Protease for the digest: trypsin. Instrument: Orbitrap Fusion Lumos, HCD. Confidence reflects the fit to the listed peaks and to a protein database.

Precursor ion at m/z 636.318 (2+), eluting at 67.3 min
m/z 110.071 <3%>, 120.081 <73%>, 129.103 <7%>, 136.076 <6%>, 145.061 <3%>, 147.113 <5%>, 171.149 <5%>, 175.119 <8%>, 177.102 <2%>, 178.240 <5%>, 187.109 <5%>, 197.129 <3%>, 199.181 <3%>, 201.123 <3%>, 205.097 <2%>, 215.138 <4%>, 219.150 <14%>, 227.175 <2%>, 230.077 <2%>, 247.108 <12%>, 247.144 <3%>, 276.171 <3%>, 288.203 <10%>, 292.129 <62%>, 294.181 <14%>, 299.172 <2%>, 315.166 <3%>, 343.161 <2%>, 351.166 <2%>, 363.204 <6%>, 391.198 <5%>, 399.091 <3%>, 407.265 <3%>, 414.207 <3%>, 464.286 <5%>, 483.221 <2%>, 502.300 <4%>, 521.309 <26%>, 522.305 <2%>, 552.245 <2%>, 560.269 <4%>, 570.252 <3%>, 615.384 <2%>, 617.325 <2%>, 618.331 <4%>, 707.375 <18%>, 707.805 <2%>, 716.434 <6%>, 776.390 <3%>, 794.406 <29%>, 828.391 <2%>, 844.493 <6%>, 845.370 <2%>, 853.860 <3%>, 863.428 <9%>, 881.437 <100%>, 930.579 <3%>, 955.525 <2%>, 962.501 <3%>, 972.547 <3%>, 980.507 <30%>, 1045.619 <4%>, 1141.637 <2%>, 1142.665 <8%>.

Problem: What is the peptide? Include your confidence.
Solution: SGFVSSAN[Deamidated]GGLFK
Probability correct: 0.95

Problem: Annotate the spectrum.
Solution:
147.113 y(1)
294.181 y(2)
407.265 y(3)
464.286 y(4)
521.309 y(5)
707.375 y(7)
794.406 y(8)
881.437 y(9)
980.507 y(10)
145.061 b(2)
292.129 b(3)
391.198 b(4)
129.103 y(1)-H2O
276.171 y(2)-H2O
776.390 y(8)-H2O
863.428 y(9)-H2O
962.501 y(10)-H2O
363.204 a(4)
177.102 int(GF-CO)
187.109 int(VS)
205.097 int(GF)
219.150 int(FV-CO)
230.077 int(N[Deamidated]GG)
247.144 int(FV)
343.161 int(N[Deamidated]GGL)
120.081 imm(F)

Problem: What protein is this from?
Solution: NADPH-dependent FMN reductase (Moth_1770, Q2RHL8), residues 103 to 115.